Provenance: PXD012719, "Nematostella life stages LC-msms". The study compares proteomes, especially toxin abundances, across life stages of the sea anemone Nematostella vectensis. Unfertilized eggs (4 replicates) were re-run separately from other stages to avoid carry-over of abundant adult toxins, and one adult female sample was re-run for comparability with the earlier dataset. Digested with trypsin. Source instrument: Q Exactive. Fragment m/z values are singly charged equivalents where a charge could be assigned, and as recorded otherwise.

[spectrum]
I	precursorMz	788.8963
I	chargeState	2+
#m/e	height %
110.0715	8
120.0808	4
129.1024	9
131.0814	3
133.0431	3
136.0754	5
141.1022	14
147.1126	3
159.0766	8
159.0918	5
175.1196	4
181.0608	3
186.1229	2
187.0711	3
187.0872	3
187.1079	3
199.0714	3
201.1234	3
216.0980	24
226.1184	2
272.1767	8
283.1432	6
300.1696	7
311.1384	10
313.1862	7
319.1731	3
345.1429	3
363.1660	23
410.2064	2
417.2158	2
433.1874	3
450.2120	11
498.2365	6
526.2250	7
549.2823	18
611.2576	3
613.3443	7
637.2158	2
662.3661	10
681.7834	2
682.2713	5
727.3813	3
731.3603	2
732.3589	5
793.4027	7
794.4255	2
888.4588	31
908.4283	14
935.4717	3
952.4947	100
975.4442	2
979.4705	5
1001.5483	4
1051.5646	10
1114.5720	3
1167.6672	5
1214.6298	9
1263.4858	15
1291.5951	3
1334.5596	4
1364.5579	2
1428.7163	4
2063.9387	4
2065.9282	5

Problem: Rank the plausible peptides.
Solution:
1. SQFYVPQNPVNQR (confidence 99%)

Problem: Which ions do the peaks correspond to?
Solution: 175.12 y1 +R | 417.22 y3 +NQ | 613.34 y5 +PV | 727.38 y6 +N | 952.49 y8 +PQ | 1051.56 y9 +V | 1214.63 y10 +Y | 216.10 b2 +SQ | 363.17 b3 +F | 526.23 b4 +Y | 935.47 y8-NH3 | 199.07 b2-NH3 | 498.24 a4 | 226.12 internal PQ | 283.14 internal FY-CO | 311.14 internal FY | 410.21 internal FYV | 120.08 Imm-F | 136.08 Imm-Y

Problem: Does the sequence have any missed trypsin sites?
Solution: Count: 0.

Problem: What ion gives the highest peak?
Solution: Peak at m/z 952.4947, assigned y8: the last 8 residues (PQNPVNQR), charge 1+.